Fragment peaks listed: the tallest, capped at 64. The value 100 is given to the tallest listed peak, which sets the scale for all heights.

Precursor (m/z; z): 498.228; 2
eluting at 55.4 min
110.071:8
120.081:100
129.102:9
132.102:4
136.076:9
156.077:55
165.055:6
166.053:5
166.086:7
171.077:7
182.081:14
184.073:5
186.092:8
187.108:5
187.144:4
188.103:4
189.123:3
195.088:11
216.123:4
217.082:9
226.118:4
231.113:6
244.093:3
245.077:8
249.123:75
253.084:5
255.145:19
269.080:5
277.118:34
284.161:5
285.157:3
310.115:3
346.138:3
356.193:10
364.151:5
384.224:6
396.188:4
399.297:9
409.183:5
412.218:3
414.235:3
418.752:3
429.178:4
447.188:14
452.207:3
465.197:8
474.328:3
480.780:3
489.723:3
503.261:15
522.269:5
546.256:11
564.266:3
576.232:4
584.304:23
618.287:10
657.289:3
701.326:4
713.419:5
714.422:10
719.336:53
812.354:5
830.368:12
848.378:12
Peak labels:
156.08  y1
255.15  y2
356.19  y3
503.26  y4
618.29  y5
719.34  y6
848.38  y7
277.12  b2
701.33  y6-18
830.37  y7-18
249.12  a2
217.08  TD internal
346.14  TDF-18 internal
364.15  TDF internal
465.20  TDFT internal
110.07  H immonium
120.08  F immonium
Best match: FETDFTVH
Match confidence: 0.99
Alternative assignments: -
Explained intensity: 61% | Bond coverage: 7 of 7 | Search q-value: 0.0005 | Measured neutral mass: 994.441 Da | Order not fixed by the main ion series: none

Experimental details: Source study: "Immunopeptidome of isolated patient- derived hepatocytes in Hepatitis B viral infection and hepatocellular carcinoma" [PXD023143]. This sample is of Homo sapiens origin. Sample conditions: extract: HLA-I bound peptides (immunoprecipitation). These peptides were analyzed without prior protease digestion. Instrument: Orbitrap Fusion Lumos (fragmentation by HCD).